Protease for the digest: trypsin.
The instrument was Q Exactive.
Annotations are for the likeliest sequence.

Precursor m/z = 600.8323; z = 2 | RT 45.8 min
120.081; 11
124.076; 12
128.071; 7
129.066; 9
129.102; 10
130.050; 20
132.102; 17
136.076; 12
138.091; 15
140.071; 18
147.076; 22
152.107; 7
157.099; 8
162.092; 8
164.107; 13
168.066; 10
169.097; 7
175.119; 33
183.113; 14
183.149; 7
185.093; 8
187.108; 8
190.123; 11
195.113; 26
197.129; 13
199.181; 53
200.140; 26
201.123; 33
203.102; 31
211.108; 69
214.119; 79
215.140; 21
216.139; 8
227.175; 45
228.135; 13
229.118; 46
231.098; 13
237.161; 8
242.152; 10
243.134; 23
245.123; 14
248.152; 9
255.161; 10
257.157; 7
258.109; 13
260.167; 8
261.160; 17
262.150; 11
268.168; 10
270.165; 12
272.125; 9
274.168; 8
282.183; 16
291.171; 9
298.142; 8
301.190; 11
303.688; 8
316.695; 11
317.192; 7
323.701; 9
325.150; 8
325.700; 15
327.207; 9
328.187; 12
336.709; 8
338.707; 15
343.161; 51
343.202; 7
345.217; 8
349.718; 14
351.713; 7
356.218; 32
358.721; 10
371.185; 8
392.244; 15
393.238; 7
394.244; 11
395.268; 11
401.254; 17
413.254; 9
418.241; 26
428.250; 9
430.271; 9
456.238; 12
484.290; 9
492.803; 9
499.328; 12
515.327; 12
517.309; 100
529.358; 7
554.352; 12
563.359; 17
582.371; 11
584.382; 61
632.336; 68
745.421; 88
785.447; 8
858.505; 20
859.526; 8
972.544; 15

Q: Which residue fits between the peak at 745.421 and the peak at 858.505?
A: Gap of 113.084 observed, consistent with residue mass 113.084 for leucine or isoleucine (L/I).

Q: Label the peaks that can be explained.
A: 175.12 = y_1 +R; 262.15 = y_2 +S; 418.24 = y_4 +GV; 517.31 = y_5 +V; 632.34 = y_6 +D; 745.42 = y_7 +I; 858.51 = y_8 +I; 972.54 = y_9 +N; 130.05 = b_1 +(+42.01)-S; 229.12 = b_2 +V; 343.16 = b_3 +N; 245.12 = y_2-NH3; 211.11 = b_2-H2O; 325.15 = b_3-H2O; 201.12 = a_2; 272.13 = internal DVG; 328.19 = internal IDV

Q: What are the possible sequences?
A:
1. (+42.01)-SVNIIDVGVSR | 99%